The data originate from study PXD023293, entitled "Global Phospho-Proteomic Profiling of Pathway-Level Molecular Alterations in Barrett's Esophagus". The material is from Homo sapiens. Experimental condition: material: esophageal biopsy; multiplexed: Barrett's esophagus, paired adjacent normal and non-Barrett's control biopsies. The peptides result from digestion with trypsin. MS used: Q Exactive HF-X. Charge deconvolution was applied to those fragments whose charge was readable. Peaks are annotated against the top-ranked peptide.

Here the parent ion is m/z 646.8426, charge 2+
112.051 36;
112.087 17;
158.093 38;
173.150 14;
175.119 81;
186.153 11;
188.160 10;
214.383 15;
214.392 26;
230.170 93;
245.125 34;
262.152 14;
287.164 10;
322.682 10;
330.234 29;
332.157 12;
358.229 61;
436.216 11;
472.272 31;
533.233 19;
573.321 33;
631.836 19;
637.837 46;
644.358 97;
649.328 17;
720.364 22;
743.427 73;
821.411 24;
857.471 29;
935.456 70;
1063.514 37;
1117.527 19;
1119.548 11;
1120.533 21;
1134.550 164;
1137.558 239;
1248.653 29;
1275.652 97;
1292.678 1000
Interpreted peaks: 175.119: y1 | 262.152: y2 | 436.216: y4 | 649.328: y6 | 720.364: y7 | 821.411: y8 | 935.456: y9 | 358.229: b1 | 472.272: b2 | 573.321: b3 | 644.358: b4 | 743.427: b5 | 857.471: b6 | 158.093: y1-NH3 | 245.125: y2-NH3 | 332.157: y3-NH3 | 533.233: y5-NH3 | 330.234: a1 | 637.837: precursor-H2O^2 | 1292.678: precursor | 112.087: Imm-R-NH3 | 230.170: cleaved tag
Sequence: [TMT6plex]-QNTAVNSSSR [99%]
Modified residues: a TMT 6/10/11-plex tag on the N-terminus
Source protein: Regulator of G-protein signaling 12 (RGS12, O14924)
Residues: 1123-1132
Taxon: Homo sapiens
Precursor neutral mass: 1291.671 Da
Stretches of unproven order: none